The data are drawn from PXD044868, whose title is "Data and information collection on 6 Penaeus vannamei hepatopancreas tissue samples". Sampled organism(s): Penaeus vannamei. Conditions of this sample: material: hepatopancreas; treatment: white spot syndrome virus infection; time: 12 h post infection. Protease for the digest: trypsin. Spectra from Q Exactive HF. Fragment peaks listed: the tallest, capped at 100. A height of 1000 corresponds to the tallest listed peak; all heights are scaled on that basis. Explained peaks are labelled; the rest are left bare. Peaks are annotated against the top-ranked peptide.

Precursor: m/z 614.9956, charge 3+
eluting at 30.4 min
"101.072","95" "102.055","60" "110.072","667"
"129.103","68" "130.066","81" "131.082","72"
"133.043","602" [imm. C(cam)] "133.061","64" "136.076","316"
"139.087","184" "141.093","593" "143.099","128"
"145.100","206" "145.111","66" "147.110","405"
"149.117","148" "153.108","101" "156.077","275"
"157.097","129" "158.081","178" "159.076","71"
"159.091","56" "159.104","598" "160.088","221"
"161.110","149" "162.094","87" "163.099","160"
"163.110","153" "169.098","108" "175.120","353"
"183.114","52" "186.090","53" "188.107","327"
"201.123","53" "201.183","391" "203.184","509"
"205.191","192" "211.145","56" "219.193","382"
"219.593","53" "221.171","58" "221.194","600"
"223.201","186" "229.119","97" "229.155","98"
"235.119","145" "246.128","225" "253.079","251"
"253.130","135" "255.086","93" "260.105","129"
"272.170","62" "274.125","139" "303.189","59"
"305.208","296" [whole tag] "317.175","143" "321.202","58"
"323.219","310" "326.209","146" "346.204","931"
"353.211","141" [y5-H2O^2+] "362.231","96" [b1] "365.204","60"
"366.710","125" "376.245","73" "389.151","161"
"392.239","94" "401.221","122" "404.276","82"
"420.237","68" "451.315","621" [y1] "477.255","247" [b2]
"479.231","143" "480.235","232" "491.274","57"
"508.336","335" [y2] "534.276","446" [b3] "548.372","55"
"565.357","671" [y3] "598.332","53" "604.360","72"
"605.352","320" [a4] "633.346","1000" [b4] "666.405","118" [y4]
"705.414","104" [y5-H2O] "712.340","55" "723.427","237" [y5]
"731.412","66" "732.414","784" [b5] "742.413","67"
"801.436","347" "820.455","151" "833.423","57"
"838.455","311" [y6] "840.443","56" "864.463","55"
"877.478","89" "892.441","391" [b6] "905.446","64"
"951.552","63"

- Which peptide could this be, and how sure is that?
  [iTRAQ8plex]-GDGVVC[Carbamidomethyl]IDGTGGK[iTRAQ8plex]
Assignment confidence: 99%

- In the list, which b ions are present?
  b1, b2, b3, b4, b5 and b6.

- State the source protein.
  Chymotrypsin BI (Q00871), residues 204 to 216 (other genes whose proteins hold it: 1).

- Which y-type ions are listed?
  y1, y2, y3, y4, y5 and y6.

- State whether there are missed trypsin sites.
  It has none.